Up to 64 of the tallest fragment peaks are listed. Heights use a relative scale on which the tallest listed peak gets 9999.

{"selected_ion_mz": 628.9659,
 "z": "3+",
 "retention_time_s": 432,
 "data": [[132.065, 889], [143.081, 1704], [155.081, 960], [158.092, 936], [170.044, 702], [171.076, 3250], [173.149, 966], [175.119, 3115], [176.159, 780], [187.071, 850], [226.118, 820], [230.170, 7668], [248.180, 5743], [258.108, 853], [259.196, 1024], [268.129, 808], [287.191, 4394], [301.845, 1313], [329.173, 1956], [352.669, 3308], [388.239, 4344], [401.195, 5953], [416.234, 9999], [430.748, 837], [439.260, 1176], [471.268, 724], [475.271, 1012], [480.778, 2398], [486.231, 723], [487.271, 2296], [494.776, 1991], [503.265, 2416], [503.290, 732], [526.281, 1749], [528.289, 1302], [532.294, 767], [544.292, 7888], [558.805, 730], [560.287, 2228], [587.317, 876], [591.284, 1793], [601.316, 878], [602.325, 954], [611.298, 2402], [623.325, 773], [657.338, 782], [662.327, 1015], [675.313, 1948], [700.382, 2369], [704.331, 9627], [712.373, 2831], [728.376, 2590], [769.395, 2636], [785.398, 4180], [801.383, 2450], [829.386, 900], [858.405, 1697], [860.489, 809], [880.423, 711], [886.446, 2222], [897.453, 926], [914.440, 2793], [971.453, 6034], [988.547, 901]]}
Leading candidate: [+229.1629]-GEAGP[+15.9949]AGEP[+15.9949]GPP[+15.9949]GSSGQR, 0.75
Assigned peaks:
| m/z | ion |
|---|---|
| 175.12 | y1 |
| 591.28 | y6 |
| 704.33 | y7 |
| 352.67 | y7++ |
| 801.38 | y8 |
| 401.20 | y8++ |
| 858.41 | y9 |
| 971.45 | y10 |
| 486.23 | y10++ |
| 287.19 | b1 |
| 416.23 | b2 |
| 487.27 | b3 |
| 544.29 | b4 |
| 657.34 | b5 |
| 728.38 | b6 |
| 785.40 | b7 |
| 914.44 | b8 |
| 158.09 | y1-NH3 |
| 526.28 | b4-H2O |
| 259.20 | a1 |
| 388.24 | a2 |
| 700.38 | a6 |
| 886.45 | a8 |
| 143.08 | internal-GP[+15.9949]-CO |
| 155.08 | internal-GP |
| 171.08 | internal-GP[+15.9949] |
| 187.07 | internal-GE |
| 258.11 | internal-EAG |
| 268.13 | internal-P[+15.9949]GP |
| 230.17 | intact tag |

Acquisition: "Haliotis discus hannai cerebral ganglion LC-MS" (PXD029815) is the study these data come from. Sample origin: Haliotis discus hannai. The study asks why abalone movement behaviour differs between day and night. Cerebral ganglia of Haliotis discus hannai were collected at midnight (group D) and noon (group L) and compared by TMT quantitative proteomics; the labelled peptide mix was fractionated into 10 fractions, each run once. Conditions of this sample: run type: fraction series; material: cerebral ganglion; time of day: 00:00 (group D) and 12:00 (group L) mixed in TMT set. Digestion enzyme: trypsin. Recorded with HCD fragmentation (instrument: LTQ FT).